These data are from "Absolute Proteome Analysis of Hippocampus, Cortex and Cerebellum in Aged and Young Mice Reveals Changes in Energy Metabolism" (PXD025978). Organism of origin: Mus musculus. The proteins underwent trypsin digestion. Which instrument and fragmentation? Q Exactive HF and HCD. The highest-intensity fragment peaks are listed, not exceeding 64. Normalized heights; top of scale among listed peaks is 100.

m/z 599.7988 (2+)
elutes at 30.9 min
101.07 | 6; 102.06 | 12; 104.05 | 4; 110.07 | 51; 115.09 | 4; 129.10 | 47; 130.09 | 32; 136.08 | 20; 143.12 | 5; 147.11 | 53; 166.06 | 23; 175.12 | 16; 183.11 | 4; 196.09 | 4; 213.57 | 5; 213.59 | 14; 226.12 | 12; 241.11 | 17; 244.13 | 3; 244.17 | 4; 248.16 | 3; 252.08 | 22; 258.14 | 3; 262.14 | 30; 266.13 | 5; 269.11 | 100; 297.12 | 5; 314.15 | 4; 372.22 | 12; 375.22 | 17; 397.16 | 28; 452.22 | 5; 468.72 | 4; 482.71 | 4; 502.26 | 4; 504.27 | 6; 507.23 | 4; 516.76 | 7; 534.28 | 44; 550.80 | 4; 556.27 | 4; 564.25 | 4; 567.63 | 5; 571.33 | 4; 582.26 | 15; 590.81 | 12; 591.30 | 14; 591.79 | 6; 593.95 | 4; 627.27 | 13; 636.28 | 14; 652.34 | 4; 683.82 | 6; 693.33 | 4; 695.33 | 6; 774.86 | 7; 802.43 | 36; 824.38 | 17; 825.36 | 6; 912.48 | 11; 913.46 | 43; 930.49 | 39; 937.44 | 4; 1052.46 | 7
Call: MHQGQLEIDK (0.99)
Modifications: none | Elemental formula: C50H83N15O17S | Calculated monoisotopic mass: 1197.5812 Da | Bond coverage: 7 of 9 | Taxon: Mus musculus | Measured neutral mass: 1197.583 Da | Order not fixed by the main ion series: G4-L6
Fragment matches: {"101.07": "immonium Q", "102.06": "immonium E", "104.05": "immonium M", "110.07": "immonium H", "129.10": "y1-H2O", "130.09": "y1-NH3", "147.11": "y1", "241.11": "a2", "244.13": "y2-H2O", "262.14": "y2", "266.13": "int HQ", "269.11": "b2", "314.15": "int QGQ", "375.22": "y3", "397.16": "b3", "504.27": "y4", "534.28": "y9++", "591.30": "parent-NH3++", "695.33": "b6", "802.43": "y7", "824.38": "b7", "912.48": "y8-H2O", "913.46": "y8-NH3", "930.49": "y8", "1052.46": "b9"}